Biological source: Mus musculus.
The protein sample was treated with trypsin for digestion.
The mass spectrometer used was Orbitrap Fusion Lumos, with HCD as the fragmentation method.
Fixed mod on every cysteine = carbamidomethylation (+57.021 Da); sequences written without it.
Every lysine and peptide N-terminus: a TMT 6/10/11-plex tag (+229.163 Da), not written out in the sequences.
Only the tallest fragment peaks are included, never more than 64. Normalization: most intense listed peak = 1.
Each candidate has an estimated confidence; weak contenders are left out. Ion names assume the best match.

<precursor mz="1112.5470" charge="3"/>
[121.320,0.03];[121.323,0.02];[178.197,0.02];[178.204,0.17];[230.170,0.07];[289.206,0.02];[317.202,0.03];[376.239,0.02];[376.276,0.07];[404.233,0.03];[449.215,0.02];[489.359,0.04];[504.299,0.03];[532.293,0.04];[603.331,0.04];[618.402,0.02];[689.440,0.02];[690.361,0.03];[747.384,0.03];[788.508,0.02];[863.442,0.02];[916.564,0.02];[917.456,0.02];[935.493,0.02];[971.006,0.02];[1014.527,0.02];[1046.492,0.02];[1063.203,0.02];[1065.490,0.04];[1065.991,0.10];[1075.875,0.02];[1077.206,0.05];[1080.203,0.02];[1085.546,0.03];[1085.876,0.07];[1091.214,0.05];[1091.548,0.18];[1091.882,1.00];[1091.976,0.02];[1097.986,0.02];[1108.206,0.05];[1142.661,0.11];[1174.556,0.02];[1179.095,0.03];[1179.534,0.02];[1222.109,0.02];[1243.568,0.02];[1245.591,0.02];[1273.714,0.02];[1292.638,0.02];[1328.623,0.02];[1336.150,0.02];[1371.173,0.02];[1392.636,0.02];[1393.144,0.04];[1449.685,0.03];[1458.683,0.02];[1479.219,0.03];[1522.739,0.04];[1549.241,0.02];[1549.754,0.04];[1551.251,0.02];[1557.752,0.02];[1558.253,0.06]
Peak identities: 376.28 is y1, 489.36 is y2, 618.40 is y3, 689.44 is y4, 788.51 is y5, 916.56 is y6, 1142.66 is y8, 317.20 is b1, 404.23 is b2, 532.29 is b3, 603.33 is b4, 690.36 is b5, 747.38 is b6, 917.46 is b8-CH4SO, 1046.49 is b9-CH4SO, 1174.56 is b10-CH4SO, 1245.59 is b11-CH4SO, 289.21 is a1, 376.24 is a2, 504.30 is a3, 1091.21 is prec-CH4SO^3, 230.17 is intact tag, 1091.55 is prec-CH4SO^3 isotope
Match: SSQASGM[Oxidation]SEQASATCPPRDPEQVAELK [firm, 99%]
Modifications: oxidation on M7
Chemical formula: C131[13C]8H229N37[15N]2O51S2
Share of listed intensity explained: 29%
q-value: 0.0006
Source protein: General vesicular transport factor p115 (Uso1, Q9Z1Z0)
Precursor neutral mass: 3334.619 Da
Order taken from the database: M7-D19, P20-E21